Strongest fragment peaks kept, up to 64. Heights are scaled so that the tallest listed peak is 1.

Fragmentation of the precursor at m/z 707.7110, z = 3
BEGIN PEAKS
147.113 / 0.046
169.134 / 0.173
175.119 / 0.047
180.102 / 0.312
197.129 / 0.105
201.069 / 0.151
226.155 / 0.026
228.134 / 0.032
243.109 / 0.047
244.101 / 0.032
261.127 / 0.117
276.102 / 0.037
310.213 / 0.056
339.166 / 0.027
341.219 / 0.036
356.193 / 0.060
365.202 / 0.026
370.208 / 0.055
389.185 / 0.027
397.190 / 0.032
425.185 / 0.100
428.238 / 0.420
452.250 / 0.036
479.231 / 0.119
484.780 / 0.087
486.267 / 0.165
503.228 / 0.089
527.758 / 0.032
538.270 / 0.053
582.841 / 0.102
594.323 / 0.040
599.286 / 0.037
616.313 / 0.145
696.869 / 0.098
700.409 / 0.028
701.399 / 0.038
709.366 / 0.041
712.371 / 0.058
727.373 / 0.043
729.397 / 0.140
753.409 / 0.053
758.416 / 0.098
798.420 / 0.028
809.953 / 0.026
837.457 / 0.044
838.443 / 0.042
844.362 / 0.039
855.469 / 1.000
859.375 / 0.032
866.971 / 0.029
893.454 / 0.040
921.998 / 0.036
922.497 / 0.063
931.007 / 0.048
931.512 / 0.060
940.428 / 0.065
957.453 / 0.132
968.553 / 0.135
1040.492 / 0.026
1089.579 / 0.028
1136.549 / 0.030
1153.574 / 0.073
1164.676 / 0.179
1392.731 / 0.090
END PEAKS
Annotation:
  147.113 y1
  197.129 b2-64
  226.155 internal-KP
  228.134 internal-NL
  243.109 internal-QN
  261.127 b2
  276.102 internal-M(+15.99)Q
  310.213 internal-PVL
  341.219 internal-NLI
  356.193 internal-QNL
  370.208 internal-PGSK
  389.185 b3
  425.185 internal-C(+125.05)PV
  428.238 y8^2
  484.780 y9^2
  486.267 y4
  503.228 b4
  538.270 internal-IC(+125.05)PV
  582.841 y11^2
  599.286 b5-17
  616.313 b5
  696.869 y12^2
  701.399 y6
  712.371 b6-17
  729.397 b6
  753.409 y13^2
  758.416 y7
  809.953 y14^2
  837.457 y8-18
  838.443 y8-17
  855.469 y8
  893.454 b7-64
  921.998 y16-18^2
  922.497 y16-17^2
  931.007 y16^2
  931.512 y16^2 M+1
  940.428 b7-17
  957.453 b7
  968.553 y9
  1089.579 b9-64
  1136.549 b9-17
  1153.574 b9
  1164.676 y11
  1392.731 y12
Best match: IM(+15.99)QNLIC(+125.05)PVLPGSKPNQK, probability 99%
Monoisotopic mass: 2120.1122 Da

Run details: Species: Drosophila melanogaster. Recorded for this sample: strain: S2R+; material: cells; genotype: control knockdown (lacZ dsRNA). Proteins were proteolysed with trypsin. Mass spectrometer: Q Exactive Plus. Fragmentation method: HCD.